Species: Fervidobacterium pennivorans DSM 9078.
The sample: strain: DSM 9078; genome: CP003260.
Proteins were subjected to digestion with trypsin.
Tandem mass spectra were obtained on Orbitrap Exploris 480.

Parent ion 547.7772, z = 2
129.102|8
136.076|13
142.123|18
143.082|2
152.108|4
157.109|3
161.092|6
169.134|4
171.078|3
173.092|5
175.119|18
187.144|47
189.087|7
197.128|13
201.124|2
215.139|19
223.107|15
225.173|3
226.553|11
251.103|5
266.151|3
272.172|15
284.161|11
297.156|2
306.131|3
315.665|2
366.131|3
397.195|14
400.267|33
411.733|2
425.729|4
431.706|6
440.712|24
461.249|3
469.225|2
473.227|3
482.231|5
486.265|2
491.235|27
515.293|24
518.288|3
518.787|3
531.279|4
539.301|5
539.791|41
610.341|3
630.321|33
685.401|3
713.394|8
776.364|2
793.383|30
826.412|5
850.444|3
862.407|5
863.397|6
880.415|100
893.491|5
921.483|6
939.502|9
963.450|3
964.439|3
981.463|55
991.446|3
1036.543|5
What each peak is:
136.076,imm(Y)
157.109,y1-H2O
161.092,int(TS-CO)
171.078,int(TS-H2O)
175.119,y1
187.144,a2
189.087,int(TS)
197.128,b2-H2O
215.139,b2
223.107,int(SY-CO)
251.103,int(SY)
272.172,y2
284.161,b3-H2O
315.665,y5^2+
366.131,int(SYD)
397.195,y6^2+
400.267,y3
431.706,y7-H2O^2+
440.712,y7^2+
482.231,y8-H2O^2+
491.235,y8^2+
515.293,y4
630.321,y5
776.364,y6-NH3
793.383,y6
862.407,y7-H2O
863.397,y7-NH3
880.415,y7
963.450,y8-H2O
964.439,y8-NH3
981.463,y8
Peptide matches:
1) ITSYDDKPR: 99%
Theoretical neutral mass: 1093.5404 Da
Precursor error: -0.5 ppm
Cleavages seen: 8 of 8
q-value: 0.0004
Source protein: 5'-nucleotidase/2',3'-cyclic phosphodiesterase-like hydrolase (Ferpe_0915, H9UBY3)
Protein positions: 496-504
Organism: Fervidobacterium pennivorans
Residues whose order the peaks leave open: none